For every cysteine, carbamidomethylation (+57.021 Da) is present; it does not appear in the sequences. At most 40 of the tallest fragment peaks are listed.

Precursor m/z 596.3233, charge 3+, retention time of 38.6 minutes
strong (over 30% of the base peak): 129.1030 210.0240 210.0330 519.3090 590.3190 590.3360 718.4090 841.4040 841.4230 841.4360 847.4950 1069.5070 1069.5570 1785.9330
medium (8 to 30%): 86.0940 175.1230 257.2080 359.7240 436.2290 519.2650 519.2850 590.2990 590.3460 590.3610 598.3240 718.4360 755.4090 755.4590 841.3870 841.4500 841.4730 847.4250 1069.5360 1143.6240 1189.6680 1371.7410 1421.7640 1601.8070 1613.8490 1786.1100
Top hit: AREAAVAGDVEKATTAAR
Reliability: 0.90
Chemical formula: C73H127N25O27
Calculated mass: 1785.9333 Da
Share of listed intensity explained: 22%
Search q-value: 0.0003
Source protein: Small ribosomal subunit protein bS20 (rpsT, A0ABM9GV74)
Species: Streptomyces globisporus
Order not shown by the fragments: A1-V6, A7-D9, V10-E11, T14-R18
What each peak is: 519.2850 [y5], 590.2990 [b12-H2O++], 590.3190 [y6], 598.3240 [b6], 718.4090 [y7], 841.4230 [b9], 1069.5360 [b11]

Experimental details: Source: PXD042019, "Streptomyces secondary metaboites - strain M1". The sample was prepared from Streptomyces globisporus. Conditions of this sample: strain: M1 (rhizosphere isolate); material: mycelium (intracellular proteins); time: 3 days; extract: tryptic/Lys-C peptides of TCA-precipitated protein. Digested with trypsin. What were the spectra measured on? TripleTOF 5600.